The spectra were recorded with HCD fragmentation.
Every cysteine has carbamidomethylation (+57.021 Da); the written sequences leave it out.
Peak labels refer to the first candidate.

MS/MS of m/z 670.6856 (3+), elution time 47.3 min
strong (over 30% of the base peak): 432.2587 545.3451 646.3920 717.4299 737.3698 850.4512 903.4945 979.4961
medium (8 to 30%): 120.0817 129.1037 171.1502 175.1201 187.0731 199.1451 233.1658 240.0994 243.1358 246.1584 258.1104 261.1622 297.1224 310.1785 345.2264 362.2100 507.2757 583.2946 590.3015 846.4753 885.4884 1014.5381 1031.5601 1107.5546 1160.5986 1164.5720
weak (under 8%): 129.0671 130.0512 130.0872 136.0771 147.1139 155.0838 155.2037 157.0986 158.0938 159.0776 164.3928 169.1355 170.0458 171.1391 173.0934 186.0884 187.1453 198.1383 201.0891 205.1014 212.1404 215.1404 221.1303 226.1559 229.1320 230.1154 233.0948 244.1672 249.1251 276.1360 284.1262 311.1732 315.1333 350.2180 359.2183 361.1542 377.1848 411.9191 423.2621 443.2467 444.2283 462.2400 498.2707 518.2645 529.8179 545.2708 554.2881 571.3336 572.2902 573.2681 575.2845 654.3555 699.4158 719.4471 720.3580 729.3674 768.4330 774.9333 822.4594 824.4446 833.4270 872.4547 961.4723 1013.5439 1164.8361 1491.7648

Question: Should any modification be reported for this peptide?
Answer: The answer is no.

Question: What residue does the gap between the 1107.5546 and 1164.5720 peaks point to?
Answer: The residue mass of glycine (G) is 57.0215, which matches the gap of 57.0174.

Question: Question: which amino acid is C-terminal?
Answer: Arginine (R).

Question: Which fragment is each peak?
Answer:
Imm-F: 120.0817
internal AT-18: 155.0838
y1-17: 158.0938
internal GE-28: 159.0776
internal AT: 173.0934
y1: 175.1201
internal QG: 186.0884
internal GE: 187.0731
internal TL-28: 187.1453
internal EA: 201.0891
internal TM-28: 205.1014
b2-18: 212.1404
internal TL: 215.1404
y2-17: 229.1320
internal TQ: 230.1154
internal TM: 233.0948
internal FL-28: 233.1658
internal EQ-18: 240.0994
internal LE: 243.1358
y2: 246.1584
internal EQ: 258.1104
internal FL: 261.1622
internal QF: 276.1360
internal EQG-18: 297.1224
internal EQG: 315.1333
y3: 345.2264
y7-18^2: 350.2180
y7^2: 359.2183
internal MTQ: 361.1542
internal TQF: 377.1848
y4: 432.2587
y9-18^2: 443.2467
b4-18: 444.2283
b4: 462.2400
y10-18^2: 507.2757
internal QFLE: 518.2645
b9-18^2: 545.2708
y5: 545.3451
b9^2: 554.2881
b5-18: 572.2902
b5-17: 573.2681
b5: 590.3015
y6: 646.3920
y7-18: 699.4158
y7: 717.4299
b6: 737.3698
a7: 822.4594
b15^2: 833.4270
y8: 846.4753
b7: 850.4512
y9-18: 885.4884
y9: 903.4945
b8: 979.4961
y10-18: 1013.5439
y10-17: 1014.5381
y10: 1031.5601
b9: 1107.5546
y11: 1160.5986
b10: 1164.5720

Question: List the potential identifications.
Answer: {"KTMTQFLEQGEATLSVAR": "near certain"}

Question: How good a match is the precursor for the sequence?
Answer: The theoretical value, m/z 670.6823, yields a relative error of +4.9 ppm.

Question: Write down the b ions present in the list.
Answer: b4, b5, b6, b7, b8, b9, b10 and b15.

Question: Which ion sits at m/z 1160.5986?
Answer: m/z 1160.5986 = y11; the last 11 residues (EQGEATLSVAR), charge 1+.